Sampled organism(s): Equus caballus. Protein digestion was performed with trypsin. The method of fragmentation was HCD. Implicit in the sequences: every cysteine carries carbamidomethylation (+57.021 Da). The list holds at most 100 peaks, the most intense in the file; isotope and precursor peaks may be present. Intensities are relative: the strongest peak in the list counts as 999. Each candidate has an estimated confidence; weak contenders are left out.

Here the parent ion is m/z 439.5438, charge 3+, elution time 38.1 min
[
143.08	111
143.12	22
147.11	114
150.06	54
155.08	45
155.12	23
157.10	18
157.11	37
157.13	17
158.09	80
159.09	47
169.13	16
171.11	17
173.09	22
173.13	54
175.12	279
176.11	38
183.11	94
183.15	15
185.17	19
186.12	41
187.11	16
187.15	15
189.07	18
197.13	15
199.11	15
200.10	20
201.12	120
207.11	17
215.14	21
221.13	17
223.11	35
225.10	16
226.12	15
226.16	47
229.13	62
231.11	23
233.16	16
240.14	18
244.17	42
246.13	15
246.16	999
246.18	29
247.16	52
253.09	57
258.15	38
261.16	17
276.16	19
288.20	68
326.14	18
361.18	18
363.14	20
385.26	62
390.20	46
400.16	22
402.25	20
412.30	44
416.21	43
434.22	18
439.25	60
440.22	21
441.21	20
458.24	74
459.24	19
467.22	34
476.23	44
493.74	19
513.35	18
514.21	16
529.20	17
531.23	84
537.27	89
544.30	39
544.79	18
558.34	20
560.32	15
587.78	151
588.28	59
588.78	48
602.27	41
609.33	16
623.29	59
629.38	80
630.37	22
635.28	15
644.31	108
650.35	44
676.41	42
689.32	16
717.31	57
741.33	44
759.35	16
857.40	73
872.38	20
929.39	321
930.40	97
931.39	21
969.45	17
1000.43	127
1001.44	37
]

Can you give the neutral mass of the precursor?
A neutral mass of 1315.610 Da follows from (m/z − 1.00728) × 3.

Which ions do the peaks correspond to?
175.12 is y1 | 246.16 is y2 | 361.18 is y3 | 458.24 is y4 | 644.31 is y5 | 759.35 is y6 | 493.74 is y8^2 | 587.78 is y10^2 | 623.29 is y11^2 | 143.08 is b2 | 200.10 is b3 | 157.11 is y1-18 | 158.09 is y1-17 | 229.13 is y2-17 | 440.22 is y4-18 | 441.21 is y4-17 | 741.33 is y6-18 | 969.45 is y8-17 | 189.07 is GM internal | 416.21 is GMAR internal | 159.09 is Imm-W | 247.16 is y2 13C | 459.24 is y4 13C | 588.28 is y10^2 13C | 588.78 is y10^2 13C2

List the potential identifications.
AAGMARDWPDAR
Confidence: firm
Other candidates: none